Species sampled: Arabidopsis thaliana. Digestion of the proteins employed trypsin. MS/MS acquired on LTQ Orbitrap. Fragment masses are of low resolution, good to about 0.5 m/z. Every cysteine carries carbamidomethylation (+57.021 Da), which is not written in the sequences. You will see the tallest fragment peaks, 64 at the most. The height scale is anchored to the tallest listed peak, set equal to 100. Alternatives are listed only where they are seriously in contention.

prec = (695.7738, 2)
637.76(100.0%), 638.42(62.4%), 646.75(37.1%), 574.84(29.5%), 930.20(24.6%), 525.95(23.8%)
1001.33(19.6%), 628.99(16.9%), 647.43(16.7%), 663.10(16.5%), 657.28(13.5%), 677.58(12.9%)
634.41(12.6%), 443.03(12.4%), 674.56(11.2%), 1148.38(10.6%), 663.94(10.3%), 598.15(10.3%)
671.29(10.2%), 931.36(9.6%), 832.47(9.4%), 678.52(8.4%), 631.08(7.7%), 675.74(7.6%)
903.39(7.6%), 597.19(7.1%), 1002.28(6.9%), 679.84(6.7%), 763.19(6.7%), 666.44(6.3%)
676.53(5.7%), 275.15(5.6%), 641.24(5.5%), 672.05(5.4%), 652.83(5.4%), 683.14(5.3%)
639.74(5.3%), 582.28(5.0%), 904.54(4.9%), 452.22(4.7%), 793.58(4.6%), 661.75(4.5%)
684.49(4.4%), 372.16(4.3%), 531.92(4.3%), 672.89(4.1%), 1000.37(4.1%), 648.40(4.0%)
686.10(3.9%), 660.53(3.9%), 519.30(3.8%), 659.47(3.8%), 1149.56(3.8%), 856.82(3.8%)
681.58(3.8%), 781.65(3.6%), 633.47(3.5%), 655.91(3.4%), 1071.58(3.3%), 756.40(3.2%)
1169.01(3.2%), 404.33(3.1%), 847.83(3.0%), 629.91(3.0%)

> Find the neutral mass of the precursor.
Applying (m/z − 1.00728) × 2 yields 1389.533 Da.

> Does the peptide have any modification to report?
Yes. Present: phosphorylation on S5.

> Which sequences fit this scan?
ELFAS(ph)EDDEAGK (prob. 0.99)

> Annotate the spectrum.
275.15 (y3); 372.16 (b3-H2O); 404.33 (y4); 443.03 (b4-H2O); 519.30 (y5); 525.95 (y10-H3PO4 2+); 574.84 (y10 2+); 634.41 (y6); 646.75 (p-H3PO4 2+); 659.47 (b6-H3PO4); 763.19 (y7); 832.47 (y8-H3PO4); 903.39 (y9-H3PO4); 904.54 (y9-H3PO4 isotope); 930.20 (y8); 931.36 (y8 isotope); 1001.33 (y9); 1002.28 (y9 isotope); 1148.38 (y10); 1149.56 (y10 isotope)

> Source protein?
CHD3-type chromatin-remodeling factor PICKLE (PKL, Q9S775), residues 767 to 778; the same sequence is also encoded elsewhere (other genes: 4).

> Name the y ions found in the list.
y3, y4, y5, y6, y7, y8, y9 and y10.